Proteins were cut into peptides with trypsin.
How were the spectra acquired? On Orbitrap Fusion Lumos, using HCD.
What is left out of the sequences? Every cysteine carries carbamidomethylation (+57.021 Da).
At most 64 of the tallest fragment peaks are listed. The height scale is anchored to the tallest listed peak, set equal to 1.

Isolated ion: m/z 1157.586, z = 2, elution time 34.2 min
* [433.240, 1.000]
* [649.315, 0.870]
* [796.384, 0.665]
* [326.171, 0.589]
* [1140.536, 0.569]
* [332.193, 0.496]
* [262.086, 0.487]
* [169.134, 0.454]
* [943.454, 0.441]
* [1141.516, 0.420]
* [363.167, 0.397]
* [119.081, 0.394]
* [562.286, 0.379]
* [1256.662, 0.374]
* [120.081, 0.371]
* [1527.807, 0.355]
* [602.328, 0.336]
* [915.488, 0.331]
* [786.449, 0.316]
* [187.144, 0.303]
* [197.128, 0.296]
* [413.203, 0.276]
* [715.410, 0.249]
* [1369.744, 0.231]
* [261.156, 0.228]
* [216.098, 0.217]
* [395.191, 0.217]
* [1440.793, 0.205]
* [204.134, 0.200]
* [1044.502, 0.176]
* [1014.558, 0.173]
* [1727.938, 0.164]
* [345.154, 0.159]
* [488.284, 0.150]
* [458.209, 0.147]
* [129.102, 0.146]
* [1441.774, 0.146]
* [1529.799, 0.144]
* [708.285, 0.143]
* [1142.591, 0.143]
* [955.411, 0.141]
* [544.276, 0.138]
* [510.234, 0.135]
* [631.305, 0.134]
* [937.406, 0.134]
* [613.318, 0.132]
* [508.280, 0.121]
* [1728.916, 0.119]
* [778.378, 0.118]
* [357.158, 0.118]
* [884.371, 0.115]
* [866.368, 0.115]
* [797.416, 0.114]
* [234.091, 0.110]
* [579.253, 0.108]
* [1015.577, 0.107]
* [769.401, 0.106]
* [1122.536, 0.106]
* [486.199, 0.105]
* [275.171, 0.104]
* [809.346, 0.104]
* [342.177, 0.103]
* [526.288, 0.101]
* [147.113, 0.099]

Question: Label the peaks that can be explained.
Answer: 129.10 -> y1-H2O; 147.11 -> y1; 234.09 -> a2; 261.16 -> y2; 262.09 -> b2; 326.17 -> internal PVE; 342.18 -> internal NQV; 357.16 -> internal CPV; 413.20 -> internal PVES; 458.21 -> b4; 486.20 -> internal CPVE; 488.28 -> y4; 526.29 -> internal PVESL; 602.33 -> y5; 613.32 -> internal PVESLS; 715.41 -> y6; 786.45 -> y7; 915.49 -> y8; 1014.56 -> y9; 1256.66 -> y11; 1369.74 -> y12; 1440.79 -> y13; 1527.81 -> y14; 1727.94 -> y16

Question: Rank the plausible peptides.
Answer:
  TCPVESLSAINQVEALNNLNK (confident, 99%)

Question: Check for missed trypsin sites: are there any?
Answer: Zero.

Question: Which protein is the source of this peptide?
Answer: Dual E2 ubiquitin-conjugating enzyme/E3 ubiquitin-protein ligase BIRC6 (BIRC6, Q9NR09), residues 751 to 771.

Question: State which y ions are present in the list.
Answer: y1, y2, y4, y5, y6, y7, y8, y9, y11, y12, y13, y14 and y16.

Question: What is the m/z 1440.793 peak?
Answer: The annotation at m/z 1440.793 is y13, which stands for the last 13 residues (AINQVEALNNLNK), charge 1+.